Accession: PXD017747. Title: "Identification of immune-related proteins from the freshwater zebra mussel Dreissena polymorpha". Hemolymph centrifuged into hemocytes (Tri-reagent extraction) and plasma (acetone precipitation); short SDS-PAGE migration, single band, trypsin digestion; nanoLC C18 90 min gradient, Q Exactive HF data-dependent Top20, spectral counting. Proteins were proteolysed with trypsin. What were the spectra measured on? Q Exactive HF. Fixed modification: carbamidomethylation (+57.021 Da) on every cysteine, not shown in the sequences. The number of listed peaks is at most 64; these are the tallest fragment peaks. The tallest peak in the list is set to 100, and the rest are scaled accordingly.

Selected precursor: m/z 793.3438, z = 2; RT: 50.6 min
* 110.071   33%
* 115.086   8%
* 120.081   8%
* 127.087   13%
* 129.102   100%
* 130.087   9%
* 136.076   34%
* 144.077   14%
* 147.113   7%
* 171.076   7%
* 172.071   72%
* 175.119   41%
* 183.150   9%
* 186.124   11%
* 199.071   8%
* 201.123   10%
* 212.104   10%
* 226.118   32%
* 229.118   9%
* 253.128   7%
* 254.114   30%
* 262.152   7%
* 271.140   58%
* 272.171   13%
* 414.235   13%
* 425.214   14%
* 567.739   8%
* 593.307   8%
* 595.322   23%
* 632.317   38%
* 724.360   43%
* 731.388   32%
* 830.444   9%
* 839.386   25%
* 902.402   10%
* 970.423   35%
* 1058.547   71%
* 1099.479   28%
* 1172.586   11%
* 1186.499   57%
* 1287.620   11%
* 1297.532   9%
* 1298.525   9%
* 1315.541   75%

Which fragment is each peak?
175.119 y1 +R
262.152 y2 +S
425.214 y3 +Y
595.322 y5 +GL
724.360 y6 +E
839.386 y7 +D
970.423 y8 +M
1099.479 y9 +E
1186.499 y10 +S
1315.541 y11 +E
172.071 b2 +NG
271.140 b3 +V
1297.532 y11-H2O
1298.525 y11-NH3
253.128 b3-H2O
254.114 b3-NH3
144.077 a2
201.123 int(VE-CO)
229.118 int(VE)
136.076 Imm-Y

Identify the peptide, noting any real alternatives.
#1 NGVESEMDEGLYSR	99%